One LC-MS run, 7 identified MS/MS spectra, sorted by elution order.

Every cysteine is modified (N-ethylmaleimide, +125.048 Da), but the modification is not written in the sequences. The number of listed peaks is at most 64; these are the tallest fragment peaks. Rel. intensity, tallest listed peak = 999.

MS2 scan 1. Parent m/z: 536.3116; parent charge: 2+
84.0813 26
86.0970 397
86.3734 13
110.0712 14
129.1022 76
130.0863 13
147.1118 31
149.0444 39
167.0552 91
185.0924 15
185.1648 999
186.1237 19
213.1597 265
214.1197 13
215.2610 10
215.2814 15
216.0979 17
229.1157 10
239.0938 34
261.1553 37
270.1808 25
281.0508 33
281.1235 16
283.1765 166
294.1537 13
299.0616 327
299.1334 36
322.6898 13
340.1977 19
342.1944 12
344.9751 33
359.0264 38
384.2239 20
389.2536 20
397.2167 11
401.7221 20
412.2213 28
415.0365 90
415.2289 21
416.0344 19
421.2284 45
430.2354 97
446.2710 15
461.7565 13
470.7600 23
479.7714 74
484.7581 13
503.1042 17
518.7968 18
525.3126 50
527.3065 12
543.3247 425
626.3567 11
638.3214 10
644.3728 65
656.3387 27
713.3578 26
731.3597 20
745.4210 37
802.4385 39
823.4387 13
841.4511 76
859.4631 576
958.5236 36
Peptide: LVGGTTPGKGGK
Posterior probability: 99%
What each peak is:
84.0813 26 imm. K-NH3
86.0970 397 imm. L/I
86.3734 13 ?
110.0712 14 ?
129.1022 76 y1-H2O
130.0863 13 y1-NH3
147.1118 31 y1
149.0444 39 ?
167.0552 91 ?
185.0924 15 ?
185.1648 999 a2
186.1237 19 y2-H2O
213.1597 265 b2
214.1197 13 internal-VGG
215.2610 10 ?
215.2814 15 ?
216.0979 17 internal-GGT
229.1157 10 ?
239.0938 34 ?
261.1553 37 y3
270.1808 25 b3
281.0508 33 ?
281.1235 16 ?
283.1765 166 internal-PGK
294.1537 13 ?
299.0616 327 ?
299.1334 36 ?
322.6898 13 y7^2
340.1977 19 internal-PGKG
342.1944 12 ?
344.9751 33 ?
359.0264 38 ?
384.2239 20 internal-TPGK
389.2536 20 y4
397.2167 11 internal-PGKGG
401.7221 20 y9^2
412.2213 28 ?
415.0365 90 ?
415.2289 21 ?
416.0344 19 ?
421.2284 45 y10-H2O^2
430.2354 97 y10^2
446.2710 15 y5
461.7565 13 ?
470.7600 23 y11-H2O^2
479.7714 74 y11^2
484.7581 13 ?
503.1042 17 ?
518.7968 18 ?
525.3126 50 ?
527.3065 12 prec-H2O^2
543.3247 425 y6
626.3567 11 b7
638.3214 10 ?
644.3728 65 y7
656.3387 27 ?
713.3578 26 ?
731.3597 20 ?
745.4210 37 y8
802.4385 39 y9
823.4387 13 ?
841.4511 76 y10-H2O
859.4631 576 y10
958.5236 36 y11

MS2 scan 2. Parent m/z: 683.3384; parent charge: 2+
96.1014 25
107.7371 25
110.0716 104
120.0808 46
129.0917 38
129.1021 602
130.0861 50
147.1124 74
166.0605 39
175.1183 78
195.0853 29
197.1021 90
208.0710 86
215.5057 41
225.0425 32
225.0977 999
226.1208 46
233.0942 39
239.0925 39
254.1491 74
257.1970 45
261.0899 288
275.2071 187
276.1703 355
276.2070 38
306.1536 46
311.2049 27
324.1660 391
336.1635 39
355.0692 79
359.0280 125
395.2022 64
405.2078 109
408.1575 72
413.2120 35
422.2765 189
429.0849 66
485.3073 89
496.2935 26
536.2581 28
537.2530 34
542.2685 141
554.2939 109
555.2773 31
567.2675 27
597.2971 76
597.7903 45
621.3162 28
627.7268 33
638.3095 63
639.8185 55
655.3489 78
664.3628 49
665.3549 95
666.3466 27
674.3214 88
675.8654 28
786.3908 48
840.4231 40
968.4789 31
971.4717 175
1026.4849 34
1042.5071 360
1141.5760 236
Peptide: SHVAGQMLHGGGSK
Posterior probability: 99%
What each peak is:
96.1014 25 ?
107.7371 25 ?
110.0716 104 imm. H
120.0808 46 ?
129.0917 38 ?
129.1021 602 y1-H2O
130.0861 50 y1-NH3
147.1124 74 y1
166.0605 39 ?
175.1183 78 ?
195.0853 29 internal-HG
197.1021 90 a2
208.0710 86 ?
215.5057 41 ?
225.0425 32 ?
225.0977 999 b2
226.1208 46 ?
233.0942 39 ?
239.0925 39 ?
254.1491 74 ?
257.1970 45 ?
261.0899 288 ?
275.2071 187 ?
276.1703 355 ?
276.2070 38 ?
306.1536 46 b3-H2O
311.2049 27 ?
324.1660 391 b3
336.1635 39 ?
355.0692 79 ?
359.0280 125 ?
395.2022 64 b4
405.2078 109 y5
408.1575 72 ?
413.2120 35 ?
422.2765 189 ?
429.0849 66 ?
485.3073 89 ?
496.2935 26 ?
536.2581 28 ?
537.2530 34 ?
542.2685 141 y6
554.2939 109 ?
555.2773 31 ?
567.2675 27 ?
597.2971 76 ?
597.7903 45 ?
621.3162 28 ?
627.7268 33 ?
638.3095 63 ?
639.8185 55 y13^2
655.3489 78 y7
664.3628 49 ?
665.3549 95 ?
666.3466 27 ?
674.3214 88 ?
675.8654 28 ?
786.3908 48 y8
840.4231 40 ?
968.4789 31 ?
971.4717 175 y10
1026.4849 34 ?
1042.5071 360 y11
1141.5760 236 y12

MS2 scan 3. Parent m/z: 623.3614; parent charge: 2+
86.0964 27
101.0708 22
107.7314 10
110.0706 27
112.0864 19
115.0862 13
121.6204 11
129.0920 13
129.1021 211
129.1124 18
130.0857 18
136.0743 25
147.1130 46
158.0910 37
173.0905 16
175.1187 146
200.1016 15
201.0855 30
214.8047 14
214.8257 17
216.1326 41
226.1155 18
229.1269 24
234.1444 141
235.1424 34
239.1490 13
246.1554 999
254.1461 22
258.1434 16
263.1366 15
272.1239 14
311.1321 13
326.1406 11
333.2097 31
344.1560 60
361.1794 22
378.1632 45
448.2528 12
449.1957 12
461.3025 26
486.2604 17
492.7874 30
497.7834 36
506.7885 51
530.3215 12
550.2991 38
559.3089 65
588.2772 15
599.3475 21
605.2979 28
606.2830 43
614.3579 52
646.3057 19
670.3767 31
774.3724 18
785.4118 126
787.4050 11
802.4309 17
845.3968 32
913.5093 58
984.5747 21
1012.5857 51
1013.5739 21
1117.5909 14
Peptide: VRTELADKVSK
Posterior probability: 99%
What each peak is:
86.0964 27 imm. L/I
101.0708 22 ?
107.7314 10 ?
110.0706 27 ?
112.0864 19 imm. R-NH3
115.0862 13 ?
121.6204 11 ?
129.0920 13 ?
129.1021 211 y1-H2O
129.1124 18 imm. R
130.0857 18 y1-NH3
136.0743 25 ?
147.1130 46 y1
158.0910 37 ?
173.0905 16 ?
175.1187 146 ?
200.1016 15 ?
201.0855 30 ?
214.8047 14 ?
214.8257 17 ?
216.1326 41 y2-H2O
226.1155 18 ?
229.1269 24 ?
234.1444 141 y2
235.1424 34 ?
239.1490 13 b2-NH3
246.1554 999 ?
254.1461 22 ?
258.1434 16 ?
263.1366 15 ?
272.1239 14 ?
311.1321 13 ?
326.1406 11 ?
333.2097 31 y3
344.1560 60 ?
361.1794 22 ?
378.1632 45 ?
448.2528 12 b8-H2O^2
449.1957 12 ?
461.3025 26 y4
486.2604 17 b4
492.7874 30 ?
497.7834 36 b9-H2O^2
506.7885 51 b9^2
530.3215 12 ?
550.2991 38 b10^2
559.3089 65 y5-NH3
588.2772 15 ?
599.3475 21 b5
605.2979 28 ?
606.2830 43 ?
614.3579 52 prec-H2O^2
646.3057 19 ?
670.3767 31 b6
774.3724 18 ?
785.4118 126 b7
787.4050 11 ?
802.4309 17 ?
845.3968 32 ?
913.5093 58 b8
984.5747 21 a9
1012.5857 51 b9
1013.5739 21 ?
1117.5909 14 ?

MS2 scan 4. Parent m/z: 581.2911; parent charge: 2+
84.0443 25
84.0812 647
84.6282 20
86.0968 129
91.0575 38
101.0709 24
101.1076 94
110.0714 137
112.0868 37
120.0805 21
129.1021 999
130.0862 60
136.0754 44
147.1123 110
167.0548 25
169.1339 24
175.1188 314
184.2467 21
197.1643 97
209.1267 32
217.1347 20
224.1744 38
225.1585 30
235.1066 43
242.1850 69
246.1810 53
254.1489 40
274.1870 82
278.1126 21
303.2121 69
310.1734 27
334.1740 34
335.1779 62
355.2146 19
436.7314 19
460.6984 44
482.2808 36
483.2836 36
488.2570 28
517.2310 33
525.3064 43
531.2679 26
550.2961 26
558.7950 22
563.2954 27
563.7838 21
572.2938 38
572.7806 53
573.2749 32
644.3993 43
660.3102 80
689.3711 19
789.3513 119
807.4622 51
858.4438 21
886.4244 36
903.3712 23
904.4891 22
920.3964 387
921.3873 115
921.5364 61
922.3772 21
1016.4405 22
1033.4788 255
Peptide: KLMEECKR
Posterior probability: 99%
What each peak is:
84.0443 25 imm. E-H2O
84.0812 647 imm. K-NH3
84.6282 20 ?
86.0968 129 imm. L/I
91.0575 38 ?
101.0709 24 ?
101.1076 94 a1
110.0714 137 ?
112.0868 37 imm. R-NH3
120.0805 21 ?
129.1021 999 ?
130.0862 60 ?
136.0754 44 ?
147.1123 110 ?
167.0548 25 ?
169.1339 24 ?
175.1188 314 y1
184.2467 21 ?
197.1643 97 ?
209.1267 32 ?
217.1347 20 ?
224.1744 38 b2-H2O
225.1585 30 b2-NH3
235.1066 43 ?
242.1850 69 b2
246.1810 53 ?
254.1489 40 ?
274.1870 82 ?
278.1126 21 ?
303.2121 69 y2
310.1734 27 ?
334.1740 34 ?
335.1779 62 ?
355.2146 19 b3-H2O
436.7314 19 ?
460.6984 44 y6^2
482.2808 36 ?
483.2836 36 ?
488.2570 28 ?
517.2310 33 ?
525.3064 43 ?
531.2679 26 y3
550.2961 26 ?
558.7950 22 ?
563.2954 27 ?
563.7838 21 ?
572.2938 38 ?
572.7806 53 prec-NH3^2
573.2749 32 ?
644.3993 43 ?
660.3102 80 y4
689.3711 19 ?
789.3513 119 y5
807.4622 51 ?
858.4438 21 ?
886.4244 36 ?
903.3712 23 y6-NH3
904.4891 22 ?
920.3964 387 y6
921.3873 115 ?
921.5364 61 ?
922.3772 21 ?
1016.4405 22 y7-NH3
1033.4788 255 y7

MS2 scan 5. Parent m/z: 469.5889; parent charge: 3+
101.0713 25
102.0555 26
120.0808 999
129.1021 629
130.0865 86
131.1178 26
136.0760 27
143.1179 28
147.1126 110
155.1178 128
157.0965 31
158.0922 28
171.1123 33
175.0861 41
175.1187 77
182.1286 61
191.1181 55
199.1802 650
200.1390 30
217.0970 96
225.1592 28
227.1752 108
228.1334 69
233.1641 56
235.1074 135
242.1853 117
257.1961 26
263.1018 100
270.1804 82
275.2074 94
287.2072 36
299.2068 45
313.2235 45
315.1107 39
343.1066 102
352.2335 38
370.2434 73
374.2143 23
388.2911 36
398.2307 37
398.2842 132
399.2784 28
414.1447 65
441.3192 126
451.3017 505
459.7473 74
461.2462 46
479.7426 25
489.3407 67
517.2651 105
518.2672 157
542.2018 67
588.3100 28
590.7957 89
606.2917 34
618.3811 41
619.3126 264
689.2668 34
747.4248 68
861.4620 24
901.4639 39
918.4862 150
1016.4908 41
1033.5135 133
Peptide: LIFDGNEETLKK
Posterior probability: 99%
What each peak is:
101.0713 25 ?
102.0555 26 imm. E
120.0808 999 imm. F
129.1021 629 y1-H2O
130.0865 86 y1-NH3
131.1178 26 ?
136.0760 27 ?
143.1179 28 ?
147.1126 110 y1
155.1178 128 ?
157.0965 31 ?
158.0922 28 ?
171.1123 33 ?
175.0861 41 ?
175.1187 77 ?
182.1286 61 ?
191.1181 55 ?
199.1802 650 a2
200.1390 30 ?
217.0970 96 ?
225.1592 28 ?
227.1752 108 b2
228.1334 69 ?
233.1641 56 ?
235.1074 135 internal-FD-CO
242.1853 117 internal-LK
257.1961 26 y2-H2O
263.1018 100 internal-FD
270.1804 82 ?
275.2074 94 y2
287.2072 36 ?
299.2068 45 ?
313.2235 45 ?
315.1107 39 ?
343.1066 102 ?
352.2335 38 ?
370.2434 73 ?
374.2143 23 y6^2
388.2911 36 y3
398.2307 37 ?
398.2842 132 ?
399.2784 28 ?
414.1447 65 ?
441.3192 126 ?
451.3017 505 ?
459.7473 74 y8^2
461.2462 46 ?
479.7426 25 ?
489.3407 67 y4
517.2651 105 y9^2
518.2672 157 ?
542.2018 67 ?
588.3100 28 ?
590.7957 89 y10^2
606.2917 34 ?
618.3811 41 y5
619.3126 264 ?
689.2668 34 ?
747.4248 68 y6
861.4620 24 y7
901.4639 39 y8-NH3
918.4862 150 y8
1016.4908 41 y9-NH3
1033.5135 133 y9
Probably co-isolated: NCAQFVTGSQAR/3 at m/z 469.55, with y1 175.1187, b2 343.1066, b3 414.1447, y4 461.2462, y5 518.2672, b4 542.2018, y6 619.3126, b5 689.2668

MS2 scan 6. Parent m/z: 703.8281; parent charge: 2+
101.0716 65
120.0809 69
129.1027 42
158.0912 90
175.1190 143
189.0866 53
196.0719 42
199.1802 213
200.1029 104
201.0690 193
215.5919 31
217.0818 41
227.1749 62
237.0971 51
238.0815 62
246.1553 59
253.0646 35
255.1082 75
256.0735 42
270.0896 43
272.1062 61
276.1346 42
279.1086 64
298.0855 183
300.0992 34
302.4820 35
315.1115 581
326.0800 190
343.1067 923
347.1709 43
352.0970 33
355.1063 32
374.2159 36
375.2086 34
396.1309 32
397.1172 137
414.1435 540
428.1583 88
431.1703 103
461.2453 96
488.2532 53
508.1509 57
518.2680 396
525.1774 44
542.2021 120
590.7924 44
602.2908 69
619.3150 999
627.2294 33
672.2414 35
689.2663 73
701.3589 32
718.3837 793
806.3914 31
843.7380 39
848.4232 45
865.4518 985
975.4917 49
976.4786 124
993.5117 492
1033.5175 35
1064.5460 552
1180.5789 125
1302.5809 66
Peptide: NCAQFVTGSQAR
Posterior probability: 99%
What each peak is:
101.0716 65 imm. Q
120.0809 69 imm. F
129.1027 42 ?
158.0912 90 y1-NH3
175.1190 143 y1
189.0866 53 ?
196.0719 42 ?
199.1802 213 ?
200.1029 104 internal-AQ
201.0690 193 ?
215.5919 31 ?
217.0818 41 ?
227.1749 62 ?
237.0971 51 ?
238.0815 62 ?
246.1553 59 y2
253.0646 35 ?
255.1082 75 ?
256.0735 42 ?
270.0896 43 ?
272.1062 61 internal-CA-CO
276.1346 42 internal-QF
279.1086 64 ?
298.0855 183 ?
300.0992 34 internal-CA
302.4820 35 ?
315.1115 581 a2
326.0800 190 b2-NH3
343.1067 923 b2
347.1709 43 internal-AQF
352.0970 33 ?
355.1063 32 ?
374.2159 36 y3
375.2086 34 ?
396.1309 32 b3-H2O
397.1172 137 b3-NH3
414.1435 540 b3
428.1583 88 internal-CAQ
431.1703 103 ?
461.2453 96 y4
488.2532 53 y9-H2O^2
508.1509 57 ?
518.2680 396 y5
525.1774 44 b4-NH3
542.2021 120 b4
590.7924 44 ?
602.2908 69 y6-NH3
619.3150 999 y6
627.2294 33 ?
672.2414 35 b5-NH3
689.2663 73 b5
701.3589 32 y7-NH3
718.3837 793 y7
806.3914 31 ?
843.7380 39 ?
848.4232 45 y8-NH3
865.4518 985 y8
975.4917 49 y9-H2O
976.4786 124 y9-NH3
993.5117 492 y9
1033.5175 35 ?
1064.5460 552 y10
1180.5789 125 ?
1302.5809 66 ?

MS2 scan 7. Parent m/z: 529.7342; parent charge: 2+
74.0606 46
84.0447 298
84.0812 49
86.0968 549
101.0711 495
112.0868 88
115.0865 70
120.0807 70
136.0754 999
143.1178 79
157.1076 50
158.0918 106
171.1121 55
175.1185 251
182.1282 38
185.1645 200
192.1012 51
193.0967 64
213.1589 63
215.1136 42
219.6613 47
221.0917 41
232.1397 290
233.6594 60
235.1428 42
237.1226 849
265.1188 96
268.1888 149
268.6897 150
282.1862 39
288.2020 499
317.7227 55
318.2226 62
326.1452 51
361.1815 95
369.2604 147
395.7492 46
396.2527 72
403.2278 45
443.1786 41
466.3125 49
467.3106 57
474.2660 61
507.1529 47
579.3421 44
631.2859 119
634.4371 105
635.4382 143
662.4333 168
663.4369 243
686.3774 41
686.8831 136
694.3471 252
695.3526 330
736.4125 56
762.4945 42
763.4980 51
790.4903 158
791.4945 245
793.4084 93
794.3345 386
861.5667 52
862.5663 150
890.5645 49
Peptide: TYYCDLR
Posterior probability: 99%
What each peak is:
74.0606 46 a1
84.0447 298 ?
84.0812 49 ?
86.0968 549 imm. L/I
101.0711 495 ?
112.0868 88 imm. R-NH3
115.0865 70 ?
120.0807 70 ?
136.0754 999 imm. Y
143.1178 79 ?
157.1076 50 y1-H2O
158.0918 106 y1-NH3
171.1121 55 ?
175.1185 251 y1
182.1282 38 ?
185.1645 200 ?
192.1012 51 ?
193.0967 64 ?
213.1589 63 ?
215.1136 42 ?
219.6613 47 ?
221.0917 41 ?
232.1397 290 ?
233.6594 60 ?
235.1428 42 ?
237.1226 849 a2
265.1188 96 b2
268.1888 149 ?
268.6897 150 ?
282.1862 39 ?
288.2020 499 y2
317.7227 55 ?
318.2226 62 ?
326.1452 51 ?
361.1815 95 ?
369.2604 147 ?
395.7492 46 ?
396.2527 72 ?
403.2278 45 y3
443.1786 41 ?
466.3125 49 ?
467.3106 57 ?
474.2660 61 ?
507.1529 47 internal-YCD
579.3421 44 ?
631.2859 119 y4
634.4371 105 ?
635.4382 143 ?
662.4333 168 ?
663.4369 243 ?
686.3774 41 ?
686.8831 136 ?
694.3471 252 ?
695.3526 330 ?
736.4125 56 ?
762.4945 42 ?
763.4980 51 ?
790.4903 158 ?
791.4945 245 ?
793.4084 93 ?
794.3345 386 ?
861.5667 52 ?
862.5663 150 ?
890.5645 49 ?

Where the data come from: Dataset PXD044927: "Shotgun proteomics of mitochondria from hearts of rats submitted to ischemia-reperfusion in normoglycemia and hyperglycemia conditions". In terms of species, the sample is from Rattus norvegicus. Sample conditions: material: cardiac mitochondria; treatment: ex vivo ischemia-reperfusion; medium: hyperglycemic Krebs-Henseleit buffer. Cleavage enzyme: trypsin. Mass spectrometer used: Q Exactive HF.